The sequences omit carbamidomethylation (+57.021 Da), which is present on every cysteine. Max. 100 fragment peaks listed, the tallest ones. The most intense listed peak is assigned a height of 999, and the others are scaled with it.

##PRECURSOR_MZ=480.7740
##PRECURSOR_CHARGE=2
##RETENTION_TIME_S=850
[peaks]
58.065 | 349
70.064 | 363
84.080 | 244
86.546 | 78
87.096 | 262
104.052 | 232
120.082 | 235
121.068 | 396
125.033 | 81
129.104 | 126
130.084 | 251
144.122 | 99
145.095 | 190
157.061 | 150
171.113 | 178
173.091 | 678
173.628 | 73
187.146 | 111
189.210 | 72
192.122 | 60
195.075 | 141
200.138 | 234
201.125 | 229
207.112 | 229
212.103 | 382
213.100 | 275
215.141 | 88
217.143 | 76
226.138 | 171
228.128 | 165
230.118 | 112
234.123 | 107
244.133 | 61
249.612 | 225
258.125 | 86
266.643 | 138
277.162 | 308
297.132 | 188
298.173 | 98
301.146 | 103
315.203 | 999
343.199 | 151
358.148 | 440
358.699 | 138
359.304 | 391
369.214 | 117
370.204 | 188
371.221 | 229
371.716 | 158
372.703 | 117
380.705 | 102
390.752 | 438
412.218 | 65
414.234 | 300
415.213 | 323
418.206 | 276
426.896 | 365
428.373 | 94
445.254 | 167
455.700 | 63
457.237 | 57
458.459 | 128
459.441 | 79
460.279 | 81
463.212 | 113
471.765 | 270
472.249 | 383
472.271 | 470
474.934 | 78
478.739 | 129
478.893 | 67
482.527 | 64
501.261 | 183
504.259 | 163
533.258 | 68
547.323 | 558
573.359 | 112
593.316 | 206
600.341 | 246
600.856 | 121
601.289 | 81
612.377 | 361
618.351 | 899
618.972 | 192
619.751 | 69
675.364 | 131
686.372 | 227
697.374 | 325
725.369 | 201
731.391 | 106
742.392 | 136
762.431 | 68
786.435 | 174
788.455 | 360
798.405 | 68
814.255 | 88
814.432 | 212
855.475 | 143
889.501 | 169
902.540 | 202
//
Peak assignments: 547.323 is y5, 618.351 is y6, 788.455 is y8, 889.501 is y9, 445.254 is y9++, 173.091 is b2, 230.118 is b3, 343.199 is b4, 414.234 is b5, 501.261 is b6, 786.435 is b9, 600.341 is y6-H2O, 212.103 is b3-H2O, 145.095 is a2, 315.203 is a4, 471.765 is p-H2O++, 472.271 is p-NH3++
Leading candidate: ATGLASTLAR (99%)
Calculated mass: 959.5400 Da | Error: -6.8 ppm | Explained intensity: 31% | Backbone bonds with an ion: 7 of 9 | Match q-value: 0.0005 | Taxon: Equus caballus | Neutral mass: 959.533 Da

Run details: The sample material stems from Equus caballus. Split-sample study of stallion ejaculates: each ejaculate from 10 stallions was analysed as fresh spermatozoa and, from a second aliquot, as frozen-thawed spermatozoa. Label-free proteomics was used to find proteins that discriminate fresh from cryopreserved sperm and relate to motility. Sample conditions: material: spermatozoa; method: reversed-phase UHPLC, positive ESI, Q-TOF, auto MS/MS, label-free. Digested with trypsin. Fragmentation technique: CID.